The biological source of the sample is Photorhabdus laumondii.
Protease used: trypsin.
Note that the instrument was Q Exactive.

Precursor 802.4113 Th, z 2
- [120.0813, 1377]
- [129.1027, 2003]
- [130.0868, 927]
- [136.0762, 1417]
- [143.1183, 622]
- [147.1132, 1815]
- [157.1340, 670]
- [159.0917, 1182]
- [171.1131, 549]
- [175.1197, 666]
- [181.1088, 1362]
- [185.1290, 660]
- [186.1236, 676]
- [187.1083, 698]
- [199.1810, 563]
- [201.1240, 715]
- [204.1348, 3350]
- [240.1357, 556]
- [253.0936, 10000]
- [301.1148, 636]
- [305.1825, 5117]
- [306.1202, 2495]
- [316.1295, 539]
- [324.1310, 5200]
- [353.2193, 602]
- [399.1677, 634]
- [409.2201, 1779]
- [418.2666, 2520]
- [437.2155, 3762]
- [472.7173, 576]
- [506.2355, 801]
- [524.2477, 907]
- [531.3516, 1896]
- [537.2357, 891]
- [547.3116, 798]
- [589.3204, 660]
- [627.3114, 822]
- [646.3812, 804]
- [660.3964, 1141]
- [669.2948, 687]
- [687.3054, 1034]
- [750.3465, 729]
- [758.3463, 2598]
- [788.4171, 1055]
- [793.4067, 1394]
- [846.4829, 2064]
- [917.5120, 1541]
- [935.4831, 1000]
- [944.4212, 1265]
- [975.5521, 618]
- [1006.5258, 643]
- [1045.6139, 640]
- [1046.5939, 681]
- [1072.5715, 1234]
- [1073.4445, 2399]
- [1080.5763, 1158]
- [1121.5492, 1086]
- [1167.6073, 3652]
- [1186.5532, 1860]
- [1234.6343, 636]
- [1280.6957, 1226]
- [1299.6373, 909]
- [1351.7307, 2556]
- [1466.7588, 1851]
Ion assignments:
129.1027 y1-H2O
130.0868 y1-NH3
136.0762 immonium Y
147.1132 y1
157.1340 int. AI-CO
159.0917 immonium W
185.1290 int. AI
186.1236 y2-H2O
187.1083 y2-NH3
201.1240 int. IS
204.1348 y2
253.0936 b2
305.1825 y3
306.1202 b3-H2O
316.1295 int. WE
324.1310 b3
409.2201 a4
418.2666 y4
437.2155 b4
472.7173 b8^2
506.2355 b5-H2O
524.2477 b5
531.3516 y5
537.2357 b9^2
660.3964 y6
669.2948 b6-H2O
687.3054 b6
758.3463 b7
793.4067 prec-H2O^2
917.5120 y8
944.4212 b8
1080.5763 y9
1167.6073 y10
1186.5532 b10
1280.6957 y11
1299.6373 b11
1351.7307 y12
1466.7588 y13
Best match: HDAISYAWELLTGK
Probability: 99%
Modifications: none
Elemental formula: C74H110N18O22
Explained intensity: 76%
Backbone bonds with an ion: 13 of 13
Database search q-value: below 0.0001
Source protein: Alanine--tRNA ligase (alaS, Q7N7A5)
Observed mass: 1602.808 Da
Residues whose order the peaks leave open: none